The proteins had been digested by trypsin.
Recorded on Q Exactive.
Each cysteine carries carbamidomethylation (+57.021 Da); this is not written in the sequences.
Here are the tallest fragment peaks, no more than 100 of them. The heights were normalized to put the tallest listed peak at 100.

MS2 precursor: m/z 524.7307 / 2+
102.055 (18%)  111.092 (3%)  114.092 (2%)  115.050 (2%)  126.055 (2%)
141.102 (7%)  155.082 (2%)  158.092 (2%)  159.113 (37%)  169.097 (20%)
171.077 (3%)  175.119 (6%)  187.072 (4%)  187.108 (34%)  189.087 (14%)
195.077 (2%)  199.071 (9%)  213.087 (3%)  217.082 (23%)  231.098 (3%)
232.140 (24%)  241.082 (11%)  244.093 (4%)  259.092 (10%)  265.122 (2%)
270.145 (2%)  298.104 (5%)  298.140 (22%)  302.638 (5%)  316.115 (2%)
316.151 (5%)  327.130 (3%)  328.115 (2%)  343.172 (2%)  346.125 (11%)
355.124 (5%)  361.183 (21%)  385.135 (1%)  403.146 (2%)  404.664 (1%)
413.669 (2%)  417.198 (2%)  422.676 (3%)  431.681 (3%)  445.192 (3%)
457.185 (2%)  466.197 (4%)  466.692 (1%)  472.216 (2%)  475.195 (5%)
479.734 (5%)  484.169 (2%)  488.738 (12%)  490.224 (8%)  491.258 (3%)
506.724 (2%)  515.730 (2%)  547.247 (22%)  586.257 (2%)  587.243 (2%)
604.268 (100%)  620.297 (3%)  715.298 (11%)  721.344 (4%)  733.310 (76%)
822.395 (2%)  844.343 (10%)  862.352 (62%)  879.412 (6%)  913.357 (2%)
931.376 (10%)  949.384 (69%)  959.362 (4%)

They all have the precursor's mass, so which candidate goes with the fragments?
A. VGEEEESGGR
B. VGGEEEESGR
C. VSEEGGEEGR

(C)
Matched b and y ions: 4 for A, 4 for B and 15 for C.

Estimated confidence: almost certain
Peak labels:
y1: 175.119
y2: 232.140
y3: 361.183
y4: 490.224
y5: 547.247
y6: 604.268
y6^2+: 302.638
y7: 733.310
y8: 862.352
y8^2+: 431.681
y9: 949.384
y9^2+: 475.195
b2: 187.108
b3: 316.151
b4: 445.192
y1-NH3: 158.092
y3-H2O: 343.172
y4-H2O: 472.216
y5-H2O^2+: 265.122
y6-H2O: 586.257
y6-NH3: 587.243
y7-H2O: 715.298
y8-H2O: 844.343
y8-H2O^2+: 422.676
y9-H2O: 931.376
b2-H2O: 169.097
b3-H2O: 298.140
a2: 159.113
a4: 417.198
prec-H2O^2+: 515.730
internal GG: 115.050
internal EG: 187.072
internal SE-CO: 189.087
internal SE-H2O: 199.071
internal SE: 217.082
internal EE-CO: 231.098
internal EE-H2O: 241.082
internal EGG: 244.093
internal EE: 259.092
internal EEG-H2O: 298.104
internal EEG: 316.115
internal SEE-H2O: 328.115
internal SEE: 346.125
internal SEEG: 403.146
imm E: 102.055